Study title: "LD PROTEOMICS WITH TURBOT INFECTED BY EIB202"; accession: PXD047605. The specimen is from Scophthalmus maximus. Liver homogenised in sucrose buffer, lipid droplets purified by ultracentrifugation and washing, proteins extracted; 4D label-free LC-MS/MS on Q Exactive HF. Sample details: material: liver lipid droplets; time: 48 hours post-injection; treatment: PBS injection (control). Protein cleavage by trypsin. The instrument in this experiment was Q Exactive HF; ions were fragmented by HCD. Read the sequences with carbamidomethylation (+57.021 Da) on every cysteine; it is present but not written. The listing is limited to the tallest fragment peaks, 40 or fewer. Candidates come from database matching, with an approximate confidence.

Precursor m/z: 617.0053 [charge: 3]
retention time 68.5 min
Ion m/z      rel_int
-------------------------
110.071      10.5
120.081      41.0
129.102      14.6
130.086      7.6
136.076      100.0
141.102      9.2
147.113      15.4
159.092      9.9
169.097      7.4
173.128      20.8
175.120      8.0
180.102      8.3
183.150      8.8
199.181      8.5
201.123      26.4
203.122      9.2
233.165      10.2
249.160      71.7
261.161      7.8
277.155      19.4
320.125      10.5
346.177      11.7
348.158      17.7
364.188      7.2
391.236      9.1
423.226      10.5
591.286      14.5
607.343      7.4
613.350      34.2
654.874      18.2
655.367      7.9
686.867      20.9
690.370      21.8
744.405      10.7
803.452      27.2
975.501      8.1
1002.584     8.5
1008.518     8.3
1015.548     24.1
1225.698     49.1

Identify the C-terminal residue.
Residue: lysine (K).

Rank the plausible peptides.
YLSIM(ox)PLGTIHAIFEK 0.99

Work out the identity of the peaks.
mz,ion
147.113,y1
423.226,y3
607.343,y5
744.405,y6
1015.548,y9
1225.698,y11
613.350,y11^2
686.867,y12^2
277.155,b2
364.188,b3
129.102,y1-H2O
130.086,y1-NH3
654.874,y12-CH4SO^2
346.177,b3-H2O
249.160,a2
173.128,internal LS-CO
201.123,internal LS
233.165,internal IF-CO
261.161,internal IF
348.158,internal SIM(ox)
110.071,Imm-H
120.081,Imm-F
136.076,Imm-Y

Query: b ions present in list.
b2 and b3.